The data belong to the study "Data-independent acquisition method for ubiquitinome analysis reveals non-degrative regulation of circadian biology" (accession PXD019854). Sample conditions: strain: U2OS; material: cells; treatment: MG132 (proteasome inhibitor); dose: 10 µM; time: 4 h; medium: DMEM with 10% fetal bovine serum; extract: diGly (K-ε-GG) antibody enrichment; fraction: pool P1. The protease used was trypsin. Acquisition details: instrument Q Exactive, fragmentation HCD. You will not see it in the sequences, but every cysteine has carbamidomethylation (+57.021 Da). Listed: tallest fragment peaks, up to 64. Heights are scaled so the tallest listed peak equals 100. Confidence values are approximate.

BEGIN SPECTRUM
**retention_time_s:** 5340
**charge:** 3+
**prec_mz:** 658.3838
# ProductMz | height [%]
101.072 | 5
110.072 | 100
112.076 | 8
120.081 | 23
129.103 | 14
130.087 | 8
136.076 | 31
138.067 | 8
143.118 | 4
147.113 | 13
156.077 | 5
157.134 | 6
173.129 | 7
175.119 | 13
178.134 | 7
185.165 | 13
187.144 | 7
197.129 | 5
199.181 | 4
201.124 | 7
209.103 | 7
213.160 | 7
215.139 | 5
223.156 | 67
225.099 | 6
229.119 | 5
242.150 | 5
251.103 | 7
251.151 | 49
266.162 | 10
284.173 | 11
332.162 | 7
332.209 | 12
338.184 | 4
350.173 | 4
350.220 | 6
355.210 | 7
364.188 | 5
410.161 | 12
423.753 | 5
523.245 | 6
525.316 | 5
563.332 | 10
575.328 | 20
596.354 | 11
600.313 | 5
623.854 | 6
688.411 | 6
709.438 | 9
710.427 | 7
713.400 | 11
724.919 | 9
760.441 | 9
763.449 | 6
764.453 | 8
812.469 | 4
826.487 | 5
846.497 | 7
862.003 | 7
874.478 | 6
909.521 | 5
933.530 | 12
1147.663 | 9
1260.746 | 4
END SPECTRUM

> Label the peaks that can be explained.
147.11 [y1 +K], 284.17 [y2 +H], 355.21 [y3 +A], 525.32 [y5 +AV], 596.35 [y6 +A], 709.44 [y7 +L], 846.50 [y8 +H], 423.75 [y8^2], 933.53 [y9 +S], 1147.66 [y11 +TL], 1260.75 [y12 +L], 812.47 [y15^2 +SYL], 862.00 [y16^2 +V], 251.15 [b2 +HI], 350.22 [b3 +V], 600.31 [b5 +SY], 713.40 [b6 +L], 826.49 [b7 +L], 724.92 [b13^2], 760.44 [b14^2 +A], 129.10 [y1-H2O], 130.09 [y1-NH3], 266.16 [y2-H2O], 338.18 [y3-NH3], 332.21 [b3-H2O], 909.52 [b8-H2O], 623.85 [b11-H2O^2], 223.16 [a2], 173.13 [int(LS-CO)], 185.17 [int(IV-CO)], 187.14 [int(LT-CO)], 197.13 [int(LT-H2O)], 201.12 [int(LS)], 209.10 [int(AH)], 213.16 [int(IV)], 215.14 [int(LT)], 225.10 [int(SH)], 242.15 [int(AAV)], 251.10 [int(SY)], 332.16 [int(VSY-H2O)], 350.17 [int(VSY)], 364.19 [int(SYL)], 110.07 [Imm-H], 136.08 [Imm-Y]

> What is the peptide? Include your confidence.
HIVSYLLTLSHLAAVAHK
Conf.: firm, 99%

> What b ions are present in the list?
b2, b3, b5, b6, b7, b13 and b14.

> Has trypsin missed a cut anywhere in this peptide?
No, none.

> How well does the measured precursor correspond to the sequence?
Against the calculated m/z of 658.3825, the error is +1.9 ppm.

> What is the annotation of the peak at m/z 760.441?
Peak m/z 760.441 -> b14^2: the first 14 residues (HIVSYLLTLSHLAA), charge 2+.